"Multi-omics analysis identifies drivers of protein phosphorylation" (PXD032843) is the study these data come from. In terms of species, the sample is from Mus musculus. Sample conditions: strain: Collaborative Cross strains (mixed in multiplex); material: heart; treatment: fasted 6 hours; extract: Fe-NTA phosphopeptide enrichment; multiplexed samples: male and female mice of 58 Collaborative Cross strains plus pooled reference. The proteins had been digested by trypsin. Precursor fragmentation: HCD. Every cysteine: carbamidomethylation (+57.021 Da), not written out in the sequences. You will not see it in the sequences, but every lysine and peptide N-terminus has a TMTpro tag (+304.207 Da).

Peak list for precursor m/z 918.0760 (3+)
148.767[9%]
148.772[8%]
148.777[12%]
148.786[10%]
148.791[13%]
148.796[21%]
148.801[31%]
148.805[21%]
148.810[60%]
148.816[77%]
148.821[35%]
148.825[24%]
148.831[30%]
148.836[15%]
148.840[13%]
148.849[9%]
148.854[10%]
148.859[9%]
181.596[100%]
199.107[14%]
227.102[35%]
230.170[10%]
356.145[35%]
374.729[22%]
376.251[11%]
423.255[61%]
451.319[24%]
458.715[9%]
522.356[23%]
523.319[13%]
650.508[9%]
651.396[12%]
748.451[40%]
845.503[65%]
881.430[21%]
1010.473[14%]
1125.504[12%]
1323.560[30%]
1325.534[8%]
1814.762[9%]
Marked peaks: 356.145 [internal-EPE], 374.729 [y4^2], 376.251 [b1], 423.255 [y5^2], 451.319 [y1], 522.356 [y2], 523.319 [b2], 651.396 [y3], 748.451 [y4], 845.503 [y5], 881.430 [b5], 1010.473 [b6], 1125.504 [b7], 1323.560 [b9-98]
Proposed peptides:
- AFNEDEDS[Phospho]EPEEMPPEAK 99%
PTMs: phosphorylation on S8
Calculated monoisotopic mass: 2751.2120 Da
Mass error: -2.1 ppm
Bonds covered: 10 of 17
Source protein: PEST proteolytic signal-containing nuclear protein (Pcnp, Q6P8I4)
Organism: Mus musculus
Observed mass: 2751.206 Da
Specificity: one end was not made by the enzyme
Order not shown by the fragments: N3-D5, S8-M13